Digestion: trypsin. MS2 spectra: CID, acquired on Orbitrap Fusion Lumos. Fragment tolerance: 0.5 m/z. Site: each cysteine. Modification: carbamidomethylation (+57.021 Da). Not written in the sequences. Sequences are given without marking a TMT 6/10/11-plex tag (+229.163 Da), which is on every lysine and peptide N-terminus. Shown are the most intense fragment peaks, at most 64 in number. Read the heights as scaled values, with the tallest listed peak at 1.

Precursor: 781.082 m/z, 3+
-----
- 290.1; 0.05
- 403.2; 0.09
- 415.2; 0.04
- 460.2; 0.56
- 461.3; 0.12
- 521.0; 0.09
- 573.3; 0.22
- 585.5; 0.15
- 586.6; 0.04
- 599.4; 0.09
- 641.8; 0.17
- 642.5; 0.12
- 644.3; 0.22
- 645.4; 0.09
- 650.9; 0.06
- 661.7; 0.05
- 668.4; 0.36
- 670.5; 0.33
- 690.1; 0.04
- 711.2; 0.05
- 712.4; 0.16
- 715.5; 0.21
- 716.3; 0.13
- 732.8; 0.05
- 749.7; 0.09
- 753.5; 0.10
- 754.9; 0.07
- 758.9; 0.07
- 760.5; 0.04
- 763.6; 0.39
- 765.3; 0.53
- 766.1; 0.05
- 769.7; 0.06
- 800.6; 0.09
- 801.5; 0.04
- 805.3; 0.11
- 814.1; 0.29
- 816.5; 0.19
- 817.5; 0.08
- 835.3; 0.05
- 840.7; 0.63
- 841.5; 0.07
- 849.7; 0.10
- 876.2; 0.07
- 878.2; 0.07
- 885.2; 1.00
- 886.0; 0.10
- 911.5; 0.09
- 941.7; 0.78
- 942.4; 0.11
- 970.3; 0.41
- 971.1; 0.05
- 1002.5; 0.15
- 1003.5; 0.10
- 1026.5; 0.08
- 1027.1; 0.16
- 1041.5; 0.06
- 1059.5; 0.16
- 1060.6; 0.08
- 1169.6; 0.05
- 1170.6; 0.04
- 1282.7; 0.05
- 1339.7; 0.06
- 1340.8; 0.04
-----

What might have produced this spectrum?
ANPSLAQEELGWTAALGLDR 0.99

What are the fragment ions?
290.1 y2; 403.2 y3; 415.2 b2; 460.2 y4; 461.3 y4 13C; 573.3 y5; 585.5 b9(2+); 599.4 b4; 641.8 b10(2+); 644.3 y6; 645.4 y6 13C; 670.5 b11(2+); 712.4 b5; 715.5 y7; 716.3 y7 13C; 763.6 b12(2+); 814.1 b13(2+); 816.5 y8; 817.5 y8 13C; 840.7 b14-18(2+); 849.7 b14(2+); 885.2 b15(2+); 911.5 b7; 941.7 b16(2+); 970.3 b17(2+); 1002.5 y9; 1003.5 y9 13C; 1026.5 b18(2+); 1041.5 y10-18; 1059.5 y10; 1060.6 y10 13C; 1169.6 b9; 1170.6 b9 13C; 1282.7 b10; 1339.7 b11; 1340.8 b11 13C

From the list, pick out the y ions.
y2, y3, y4, y5, y6, y7, y8, y9 and y10.

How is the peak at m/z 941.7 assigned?
m/z 941.7: b16(2+), the first 16 residues (ANPSLAQEELGWTAAL), charge 2+.